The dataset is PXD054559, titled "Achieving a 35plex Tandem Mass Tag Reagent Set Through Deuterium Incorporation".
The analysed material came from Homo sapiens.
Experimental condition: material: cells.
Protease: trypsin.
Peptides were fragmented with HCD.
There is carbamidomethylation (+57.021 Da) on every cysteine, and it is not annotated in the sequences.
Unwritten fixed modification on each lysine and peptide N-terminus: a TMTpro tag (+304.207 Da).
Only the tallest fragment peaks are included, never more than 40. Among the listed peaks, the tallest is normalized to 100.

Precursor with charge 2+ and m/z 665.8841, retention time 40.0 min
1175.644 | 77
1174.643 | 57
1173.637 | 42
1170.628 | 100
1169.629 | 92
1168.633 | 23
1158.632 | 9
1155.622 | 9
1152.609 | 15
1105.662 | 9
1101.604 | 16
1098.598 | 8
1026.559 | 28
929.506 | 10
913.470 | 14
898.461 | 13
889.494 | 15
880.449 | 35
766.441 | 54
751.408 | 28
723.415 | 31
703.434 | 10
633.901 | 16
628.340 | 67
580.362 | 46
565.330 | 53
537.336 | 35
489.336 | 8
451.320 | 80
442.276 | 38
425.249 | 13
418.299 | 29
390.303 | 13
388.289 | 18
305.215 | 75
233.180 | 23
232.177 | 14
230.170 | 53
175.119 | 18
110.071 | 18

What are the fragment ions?
| m/z | ion |
|---|---|
| 305.22 | cleaved tag |
| 628.34 | y(6) |
| 442.28 | y(4) |
| 418.30 | b(1) |
| 175.12 | y(1) |
| 889.49 | b(6) |
| 913.47 | y(9) |
| 425.25 | y(4)-NH3 |
| 390.30 | a(1) |
| 703.43 | b(4) |
| 489.34 | b(2) |

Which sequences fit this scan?
IAVDGEPLGR
Conf.: 99%
Other contenders: none